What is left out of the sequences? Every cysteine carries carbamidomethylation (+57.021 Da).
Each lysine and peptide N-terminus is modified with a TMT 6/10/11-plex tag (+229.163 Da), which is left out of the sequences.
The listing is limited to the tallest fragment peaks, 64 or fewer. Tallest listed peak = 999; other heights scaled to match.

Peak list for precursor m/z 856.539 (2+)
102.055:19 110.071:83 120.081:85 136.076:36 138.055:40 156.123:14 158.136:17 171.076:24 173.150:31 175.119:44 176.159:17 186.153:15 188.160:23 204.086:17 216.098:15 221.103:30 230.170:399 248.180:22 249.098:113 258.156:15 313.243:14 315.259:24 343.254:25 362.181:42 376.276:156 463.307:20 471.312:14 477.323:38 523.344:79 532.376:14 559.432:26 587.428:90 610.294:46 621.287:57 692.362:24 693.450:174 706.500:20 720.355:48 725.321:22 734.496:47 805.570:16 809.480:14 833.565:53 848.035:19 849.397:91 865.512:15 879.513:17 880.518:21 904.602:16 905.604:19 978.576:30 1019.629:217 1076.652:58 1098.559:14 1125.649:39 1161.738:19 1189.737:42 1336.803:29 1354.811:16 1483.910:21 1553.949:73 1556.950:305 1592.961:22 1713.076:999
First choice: KFVADGIFK
Posterior probability: 0.99
Chemical formula: C74[13C]12H137N14[15N]3O18; Calculated mass: 1711.0641 Da; Share of listed intensity explained: 38%; Bond coverage: 8 of 8; Source protein: Small ribosomal subunit protein uS3 (RPS3, P23396)
Ion assignments: y1 = 376.276, y2 = 523.344, y4 = 693.450, y6 = 879.513, y7 = 978.576, y8 = 1125.649, b1 = 587.428, b2 = 734.496, b3 = 833.565, b4 = 904.602, b5 = 1019.629, b6 = 1076.652, b7 = 1189.737, b8 = 1336.803, a1 = 559.432, a2 = 706.500, a3 = 805.570, a7 = 1161.738, F immonium = 120.081, cleaved tag = 230.170

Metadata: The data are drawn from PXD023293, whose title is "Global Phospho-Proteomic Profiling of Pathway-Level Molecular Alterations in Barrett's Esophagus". Species sampled: Homo sapiens. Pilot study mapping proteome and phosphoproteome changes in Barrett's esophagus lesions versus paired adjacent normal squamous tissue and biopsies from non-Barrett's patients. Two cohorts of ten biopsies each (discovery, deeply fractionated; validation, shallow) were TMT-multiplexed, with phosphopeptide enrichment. Conditions of this sample: material: esophageal biopsy; multiplexed: Barrett's esophagus, paired adjacent normal and non-Barrett's control biopsies. Peptides were produced with trypsin as the protease. Data acquired on Q Exactive HF-X. Multiply charged fragments may be listed at their singly charged m/z, since the data were charge-deconvoluted.